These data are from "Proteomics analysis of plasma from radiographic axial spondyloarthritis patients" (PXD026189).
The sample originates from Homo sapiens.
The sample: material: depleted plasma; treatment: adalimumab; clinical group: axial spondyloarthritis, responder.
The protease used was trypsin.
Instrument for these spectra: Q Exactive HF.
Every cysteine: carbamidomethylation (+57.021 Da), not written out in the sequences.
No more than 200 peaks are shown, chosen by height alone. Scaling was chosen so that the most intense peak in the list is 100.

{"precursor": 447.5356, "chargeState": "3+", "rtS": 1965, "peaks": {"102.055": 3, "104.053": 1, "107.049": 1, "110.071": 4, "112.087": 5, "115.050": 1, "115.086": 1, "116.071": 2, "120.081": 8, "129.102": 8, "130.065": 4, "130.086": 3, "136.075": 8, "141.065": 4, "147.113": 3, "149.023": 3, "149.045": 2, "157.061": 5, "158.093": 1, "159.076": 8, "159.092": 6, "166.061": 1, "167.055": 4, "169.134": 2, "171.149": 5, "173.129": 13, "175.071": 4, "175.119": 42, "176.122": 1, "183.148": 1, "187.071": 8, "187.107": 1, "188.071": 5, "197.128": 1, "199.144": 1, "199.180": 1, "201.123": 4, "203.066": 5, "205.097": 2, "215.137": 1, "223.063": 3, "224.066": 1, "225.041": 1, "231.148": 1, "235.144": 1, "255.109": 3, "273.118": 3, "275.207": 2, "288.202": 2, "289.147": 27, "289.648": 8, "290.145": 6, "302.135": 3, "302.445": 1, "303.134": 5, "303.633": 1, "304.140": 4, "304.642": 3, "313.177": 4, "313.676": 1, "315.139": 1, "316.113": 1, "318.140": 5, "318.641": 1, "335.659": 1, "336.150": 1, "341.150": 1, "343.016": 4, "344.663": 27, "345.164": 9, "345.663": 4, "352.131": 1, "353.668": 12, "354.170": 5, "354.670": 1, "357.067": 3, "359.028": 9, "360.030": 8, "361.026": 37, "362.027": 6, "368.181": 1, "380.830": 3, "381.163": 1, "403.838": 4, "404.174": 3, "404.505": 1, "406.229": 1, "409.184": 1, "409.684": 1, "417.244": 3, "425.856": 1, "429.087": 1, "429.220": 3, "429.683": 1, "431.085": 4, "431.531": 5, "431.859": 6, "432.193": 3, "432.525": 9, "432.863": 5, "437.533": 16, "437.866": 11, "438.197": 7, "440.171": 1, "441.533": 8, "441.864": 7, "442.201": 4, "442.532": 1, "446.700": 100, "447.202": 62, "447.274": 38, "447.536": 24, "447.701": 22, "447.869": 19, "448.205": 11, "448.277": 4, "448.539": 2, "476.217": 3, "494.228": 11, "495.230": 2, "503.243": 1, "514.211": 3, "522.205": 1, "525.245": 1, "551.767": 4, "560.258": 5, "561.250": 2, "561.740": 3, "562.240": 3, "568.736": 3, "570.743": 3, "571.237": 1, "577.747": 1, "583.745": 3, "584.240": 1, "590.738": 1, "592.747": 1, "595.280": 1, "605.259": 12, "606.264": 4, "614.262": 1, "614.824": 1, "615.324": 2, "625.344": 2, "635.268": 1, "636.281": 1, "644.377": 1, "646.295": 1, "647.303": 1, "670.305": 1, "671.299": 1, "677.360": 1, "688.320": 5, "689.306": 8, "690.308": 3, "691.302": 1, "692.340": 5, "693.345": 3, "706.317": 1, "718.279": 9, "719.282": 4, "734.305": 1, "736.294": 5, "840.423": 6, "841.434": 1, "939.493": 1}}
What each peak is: y1 +R (175.119); y2 +D (290.145); y4(2+) +MR (289.147); y5(2+) +E (353.668); y9(2+) (570.743); y9(3+) (380.830); y10(2+) +S (614.262); b2 +LS (201.123); b6 (635.268); b10(2+) (583.745); y1-NH3 (158.093); y2-NH3 (273.118); y3-NH3 (429.220); y4-NH3 (560.258); y5-H2O (688.320); y5-NH3 (689.306); y5-H2O(2+) (344.663); y9-H2O(2+) (561.740); a2 (173.129); precursor-H2O(3+) (441.533); precursor(3+) (447.536); imm E (102.055); imm M (104.053); imm R-NH3 (112.087); y1 iso1 (176.122); y4(2+) iso1 (289.648); y5-H2O(2+) iso1 (345.164); y5-H2O(2+) iso2 (345.663); y5(2+) iso1 (354.170); y5(2+) iso2 (354.670); y9(3+) iso1 (381.163); precursor-H2O(3+) iso1 (441.864); precursor-H2O(3+) iso2 (442.201); precursor-H2O(3+) iso3 (442.532); precursor(3+) iso1 (447.869); precursor(3+) iso2 (448.205); precursor(3+) iso3 (448.539); y9-H2O(2+) iso1 (562.240); y5-NH3 iso1 (690.308)
Best match: LSPLGEEMRDR and a calcium ion in place of two protons (+37.947 Da), position not fixed by the fragments
Estimated confidence: 90%
Observed mass: 1339.585 Da